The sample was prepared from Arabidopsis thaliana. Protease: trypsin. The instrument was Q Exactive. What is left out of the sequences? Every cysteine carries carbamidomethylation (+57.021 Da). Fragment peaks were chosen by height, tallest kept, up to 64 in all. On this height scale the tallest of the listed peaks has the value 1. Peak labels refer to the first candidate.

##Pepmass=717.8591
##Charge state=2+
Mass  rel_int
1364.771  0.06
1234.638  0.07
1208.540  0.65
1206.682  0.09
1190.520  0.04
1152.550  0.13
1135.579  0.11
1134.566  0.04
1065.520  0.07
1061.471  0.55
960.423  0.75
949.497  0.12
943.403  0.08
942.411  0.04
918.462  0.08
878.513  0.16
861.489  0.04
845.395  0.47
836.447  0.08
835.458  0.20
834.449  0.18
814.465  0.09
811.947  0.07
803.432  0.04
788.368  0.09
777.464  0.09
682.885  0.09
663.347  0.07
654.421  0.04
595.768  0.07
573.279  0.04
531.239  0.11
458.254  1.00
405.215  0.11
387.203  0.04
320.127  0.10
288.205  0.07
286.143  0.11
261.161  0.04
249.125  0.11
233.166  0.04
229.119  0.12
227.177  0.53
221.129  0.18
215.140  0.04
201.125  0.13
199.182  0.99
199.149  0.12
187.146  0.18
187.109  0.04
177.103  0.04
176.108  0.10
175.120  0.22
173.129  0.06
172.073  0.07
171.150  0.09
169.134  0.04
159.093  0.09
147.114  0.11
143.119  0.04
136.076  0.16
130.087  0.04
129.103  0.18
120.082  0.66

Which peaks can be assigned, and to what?
175.12 y1 +R, 458.25 y3 +PW, 573.28 y4 +D, 960.42 y8, 1061.47 y9 +T, 531.24 y9 2+, 1208.54 y10 +F, 227.18 b2 +II, 942.41 y8-H2O, 943.40 y8-NH3, 1190.52 y10-H2O, 595.77 y10-H2O 2+, 199.18 a2, 172.07 NG internal, 221.13 FT-CO internal, 233.17 IF-CO internal, 249.13 FT internal, 261.16 IF internal, 120.08 immonium F, 159.09 immonium W

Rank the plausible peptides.
1. IIFTNGSEDPWR	secure, 99%

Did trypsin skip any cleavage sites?
No, none.

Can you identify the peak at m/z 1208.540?
The ion at m/z 1208.540 is y10, corresponding to the last 10 residues (FTNGSEDPWR), charge 1+.

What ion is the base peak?
m/z 458.254 represents y3, namely the last 3 residues (PWR), charge 1+.